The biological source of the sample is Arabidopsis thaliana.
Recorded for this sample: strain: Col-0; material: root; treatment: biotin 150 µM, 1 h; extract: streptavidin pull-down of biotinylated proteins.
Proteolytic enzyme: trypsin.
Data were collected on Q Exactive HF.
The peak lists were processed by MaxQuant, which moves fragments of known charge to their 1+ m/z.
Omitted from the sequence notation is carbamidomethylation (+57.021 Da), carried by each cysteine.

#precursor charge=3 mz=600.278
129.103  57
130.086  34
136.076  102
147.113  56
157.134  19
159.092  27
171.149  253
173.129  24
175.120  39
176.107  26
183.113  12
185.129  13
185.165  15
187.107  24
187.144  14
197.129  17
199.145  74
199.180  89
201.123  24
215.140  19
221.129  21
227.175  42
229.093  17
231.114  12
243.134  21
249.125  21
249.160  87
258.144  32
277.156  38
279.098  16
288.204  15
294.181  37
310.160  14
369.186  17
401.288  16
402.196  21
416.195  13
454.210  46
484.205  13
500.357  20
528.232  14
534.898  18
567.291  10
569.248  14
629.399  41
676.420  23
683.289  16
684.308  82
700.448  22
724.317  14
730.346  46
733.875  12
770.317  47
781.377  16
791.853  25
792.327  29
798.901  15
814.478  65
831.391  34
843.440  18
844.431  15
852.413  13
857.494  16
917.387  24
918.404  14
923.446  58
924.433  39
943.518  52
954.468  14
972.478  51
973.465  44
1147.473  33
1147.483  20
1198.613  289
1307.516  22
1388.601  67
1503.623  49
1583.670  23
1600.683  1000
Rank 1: VVPDRWEFSNDCFK (almost certain)
Modified residues: only the fixed ones | Calculated mass: 1797.8145 Da | Bond coverage: 10 of 13 | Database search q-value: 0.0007 | Order taken from the database: R5-E7
Matched peaks: 147.113 y1 | 294.181 y2 | 454.210 y3 | 569.248 y4 | 683.289 y5 | 770.317 y6 | 917.387 y7 | 1388.601 y10 | 1503.623 y11 | 1600.683 y12 | 199.145 b2 | 129.103 y1-H2O | 130.086 y1-NH3 | 277.156 y2-NH3 | 1583.670 y12-NH3 | 791.853 y12-H2O²⁺ | 792.327 y12-NH3²⁺ | 171.149 a2 | 197.129 VP internal | 369.186 PDR internal | 684.308 PDRWE internal | 159.092 immonium W